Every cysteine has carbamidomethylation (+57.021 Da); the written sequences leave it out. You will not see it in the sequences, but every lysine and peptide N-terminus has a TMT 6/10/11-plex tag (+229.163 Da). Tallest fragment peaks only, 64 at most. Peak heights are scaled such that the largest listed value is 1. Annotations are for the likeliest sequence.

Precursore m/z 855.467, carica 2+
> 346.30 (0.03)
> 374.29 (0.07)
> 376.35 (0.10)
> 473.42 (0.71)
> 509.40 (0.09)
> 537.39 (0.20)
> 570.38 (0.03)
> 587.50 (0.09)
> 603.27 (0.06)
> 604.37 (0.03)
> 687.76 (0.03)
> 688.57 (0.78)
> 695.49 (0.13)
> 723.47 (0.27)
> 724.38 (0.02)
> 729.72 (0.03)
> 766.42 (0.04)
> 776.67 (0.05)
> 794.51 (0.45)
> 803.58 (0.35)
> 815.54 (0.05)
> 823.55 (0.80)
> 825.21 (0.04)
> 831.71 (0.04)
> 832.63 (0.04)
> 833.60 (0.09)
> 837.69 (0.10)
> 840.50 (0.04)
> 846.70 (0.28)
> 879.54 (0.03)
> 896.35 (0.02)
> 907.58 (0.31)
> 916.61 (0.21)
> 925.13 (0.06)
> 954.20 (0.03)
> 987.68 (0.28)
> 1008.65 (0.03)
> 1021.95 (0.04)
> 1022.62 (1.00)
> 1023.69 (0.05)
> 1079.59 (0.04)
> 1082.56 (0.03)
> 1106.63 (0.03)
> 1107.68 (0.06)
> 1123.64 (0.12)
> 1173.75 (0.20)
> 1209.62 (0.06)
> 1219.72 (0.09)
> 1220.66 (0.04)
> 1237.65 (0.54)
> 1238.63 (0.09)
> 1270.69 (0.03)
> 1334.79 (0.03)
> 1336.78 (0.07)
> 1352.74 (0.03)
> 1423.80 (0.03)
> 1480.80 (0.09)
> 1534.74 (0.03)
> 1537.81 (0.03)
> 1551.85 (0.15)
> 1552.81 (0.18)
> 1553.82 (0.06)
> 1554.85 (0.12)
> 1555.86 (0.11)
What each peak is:
* 376.35 = y1
* 473.42 = y2
* 587.50 = y3
* 688.57 = y4
* 803.58 = y5
* 916.61 = y6
* 987.68 = y7
* 1173.75 = y8
* 1336.78 = y9
* 1423.80 = y10
* 374.29 = b2
* 537.39 = b3
* 723.47 = b4
* 794.51 = b5
* 907.58 = b6
* 1022.62 = b7
* 1123.64 = b8
* 1237.65 = b9
* 1334.79 = b10
* 570.38 = y3-NH3
* 1106.63 = b8-NH3
* 1219.72 = b9-H2O
* 346.30 = a2
* 509.40 = a3
* 695.49 = a4
* 766.42 = a5
* 879.54 = a6
* 1209.62 = a9
* 846.70 = precursor-H2O++
* 724.38 = b4 iso1
* 1023.69 = b7 iso1
* 1238.63 = b9 iso1
Best hit: GSYWAIDTNPK (almost certain, 99%)
Monoisotopic mass: 1708.9190 Da | Bond coverage: 10 of 10 | Protein match: Forkhead box protein J3 (FOXJ3, Q9UPW0) | Position in protein: 149-159 | Taxon: Homo sapiens | Observed mass: 1708.919 Da | Order taken from the database: none

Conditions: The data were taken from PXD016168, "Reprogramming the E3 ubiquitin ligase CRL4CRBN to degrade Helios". The biological material was derived from Homo sapiens. Sample details: run type: fraction series; strain: Jurkat; material: cells; health: T-cell acute lymphoblastic leukemia cell line; time: 4 hours; tmt channels: vehicle (DMSO) x3, ALV1 1 µM, ALV2 1 µM; fraction: 19. The peptides result from digestion with trypsin. The mass spectrometer used was Orbitrap Fusion Lumos, with CID as the fragmentation method. Low-resolution MS/MS; allow 0.5 m/z on fragment masses.